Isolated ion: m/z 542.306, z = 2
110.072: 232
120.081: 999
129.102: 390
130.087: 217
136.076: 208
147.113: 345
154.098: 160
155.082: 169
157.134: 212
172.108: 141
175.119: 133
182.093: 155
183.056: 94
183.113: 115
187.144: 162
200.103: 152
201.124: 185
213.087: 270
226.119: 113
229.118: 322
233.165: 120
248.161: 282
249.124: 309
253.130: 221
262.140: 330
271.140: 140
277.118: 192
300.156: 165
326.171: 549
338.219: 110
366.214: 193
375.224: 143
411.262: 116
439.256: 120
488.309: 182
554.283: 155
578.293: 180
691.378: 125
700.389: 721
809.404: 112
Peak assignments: 129.102 (y(1)-H2O), 130.087 (y(1)-NH3), 147.113 (y(1)), 172.108 (a(2)), 182.093 (b(2)-H2O), 200.103 (b(2)), 253.130 (b(3)-H2O), 262.140 (y(2)), 271.140 (b(3)), 326.171 (internal IPD), 366.214 (b(4)-H2O), 375.224 (y(3)), 439.256 (internal IPDL), 488.309 (y(4)), 554.283 (internal PDLID), 578.293 (b(6)-H2O), 691.378 (b(7)-H2O), 700.389 (y(6))
Interpretation: QAAIPDLIDK, very high
Modifications: none; Formula: C48H82N12O16; Calculated monoisotopic mass: 1082.5972 Da; Share of listed intensity explained: 48%; Precursor neutral mass: 1082.597 Da; Cleavage: one end was not made by the enzyme; Residues whose order the peaks leave open: Q1-A2, P5-D6

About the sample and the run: The study's record names Spodoptera frugiperda and Trichoplusia ni. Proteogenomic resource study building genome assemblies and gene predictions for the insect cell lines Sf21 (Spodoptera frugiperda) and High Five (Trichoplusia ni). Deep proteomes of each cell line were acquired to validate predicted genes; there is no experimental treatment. Experimental condition: strain: Sf21; material: cells; extract: tryptic peptides, high pH reversed-phase prefractionated; method: MaxQuant Andromeda peak list, HCD FTMS. Protease used: trypsin. Note that fragments of known charge are reported as if singly charged.